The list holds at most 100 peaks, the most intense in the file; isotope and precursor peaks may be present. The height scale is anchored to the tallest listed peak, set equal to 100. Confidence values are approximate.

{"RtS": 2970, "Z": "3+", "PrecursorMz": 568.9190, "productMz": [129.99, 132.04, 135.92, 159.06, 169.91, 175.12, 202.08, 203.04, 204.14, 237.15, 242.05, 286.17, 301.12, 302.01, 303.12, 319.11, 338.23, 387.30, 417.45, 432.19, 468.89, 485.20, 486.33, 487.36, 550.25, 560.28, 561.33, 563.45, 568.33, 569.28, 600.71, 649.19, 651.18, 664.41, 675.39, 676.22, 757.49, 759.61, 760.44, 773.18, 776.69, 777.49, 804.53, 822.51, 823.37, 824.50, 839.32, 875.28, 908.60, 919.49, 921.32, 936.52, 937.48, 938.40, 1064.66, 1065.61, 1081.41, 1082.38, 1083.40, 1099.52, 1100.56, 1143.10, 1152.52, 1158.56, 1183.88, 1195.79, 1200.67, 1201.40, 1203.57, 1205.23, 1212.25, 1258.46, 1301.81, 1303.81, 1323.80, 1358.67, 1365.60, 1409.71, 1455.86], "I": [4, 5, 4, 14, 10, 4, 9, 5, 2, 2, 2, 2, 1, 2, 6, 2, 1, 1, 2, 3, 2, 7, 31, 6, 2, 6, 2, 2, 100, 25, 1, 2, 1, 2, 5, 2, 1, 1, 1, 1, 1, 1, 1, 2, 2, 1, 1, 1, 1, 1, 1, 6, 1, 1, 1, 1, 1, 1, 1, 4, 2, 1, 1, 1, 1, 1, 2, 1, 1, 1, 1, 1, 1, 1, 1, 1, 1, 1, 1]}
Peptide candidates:
- WC(+57.02)GTTYNFDKEQR [99%]
Formula: C74H105N21O24S
Calculated monoisotopic mass: 1703.7362 Da
Error: -0.6 ppm
Share of listed intensity explained: 24%
Backbone bonds with an ion: 11 of 12
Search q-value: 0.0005
Source protein: Fibronectin (fn1a, B0S602)
Residues: 441-453
Organism: Danio rerio
Matched peaks:
175.12 y1+ +R
303.12 y2+ +Q
432.19 y3+ +E
560.28 y4+ +K
675.39 y5+ +D
338.23 y5++
822.51 y6+ +F
936.52 y7+ +N
468.89 y7++
1099.52 y8+ +Y
550.25 y8++
1200.67 y9+ +T
600.71 y9++
651.18 y10++ +T
1358.67 y11+ +G
286.17 y2-NH3+
919.49 y7-NH3+
319.11 a2+
135.92 imm Y
159.06 imm W
561.33 y4+ isotope
676.22 y5+ isotope
937.48 y7+ isotope
1100.56 y8+ isotope

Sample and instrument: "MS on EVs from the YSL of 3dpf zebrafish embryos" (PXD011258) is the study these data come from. Derived from Danio rerio. The sample was digested using trypsin. The peptide ions were fragmented by HCD; the mass spectrometer was LTQ Orbitrap. Fragment m/z values are accurate only to about 0.5.